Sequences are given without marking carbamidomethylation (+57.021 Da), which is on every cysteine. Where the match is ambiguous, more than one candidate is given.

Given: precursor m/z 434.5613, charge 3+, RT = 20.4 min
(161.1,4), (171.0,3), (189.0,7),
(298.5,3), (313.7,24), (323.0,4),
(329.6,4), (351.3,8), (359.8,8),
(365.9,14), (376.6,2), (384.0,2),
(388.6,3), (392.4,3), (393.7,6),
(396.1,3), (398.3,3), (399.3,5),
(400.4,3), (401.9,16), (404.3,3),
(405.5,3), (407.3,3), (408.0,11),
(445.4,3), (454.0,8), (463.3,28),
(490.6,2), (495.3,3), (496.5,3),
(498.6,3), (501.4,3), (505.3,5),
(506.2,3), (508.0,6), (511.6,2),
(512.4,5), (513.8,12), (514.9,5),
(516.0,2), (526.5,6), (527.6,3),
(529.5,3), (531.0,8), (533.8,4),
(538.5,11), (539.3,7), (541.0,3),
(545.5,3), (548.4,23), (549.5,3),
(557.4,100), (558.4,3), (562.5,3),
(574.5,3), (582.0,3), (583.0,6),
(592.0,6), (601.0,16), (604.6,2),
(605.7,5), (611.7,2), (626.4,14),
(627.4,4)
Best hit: TSSTPTTPERPK
Probability correct: 0.99
Modifications: none
Calculated mass: 1300.6623 Da
Error: -0.2 ppm
Intensity explained: 46%
Cleavages seen: 5 of 11
Source protein: Rho-GTPase-activating protein RGD3 (RGD3, P38870)
Position in protein: 757-768
Taxon: Saccharomyces cerevisiae
Precursor neutral mass: 1300.662 Da
Order not shown by the fragments: P5-T7, P8-K12
Fragment annotation: 557.4 [y10²⁺], 463.3 [y8²⁺], 313.7 [y5²⁺], 548.4 [y10-H2O²⁺], 601.0 [y11²⁺], 626.4 [y5], 513.8 [y9²⁺], 627.4 [y5 iso1]

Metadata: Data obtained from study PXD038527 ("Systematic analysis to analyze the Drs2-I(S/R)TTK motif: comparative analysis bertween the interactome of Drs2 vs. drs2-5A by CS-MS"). The sample comes from Saccharomyces cerevisiae. Experimental condition: material: cells; treatment: DSSO crosslinking 2.5 mM; extract: GFP-Trap pull-down. Digestion protease: trypsin. Fragmentation was carried out by CID, with LTQ Orbitrap Velos as the instrument. MS2 resolution: low (0.5 m/z tolerance).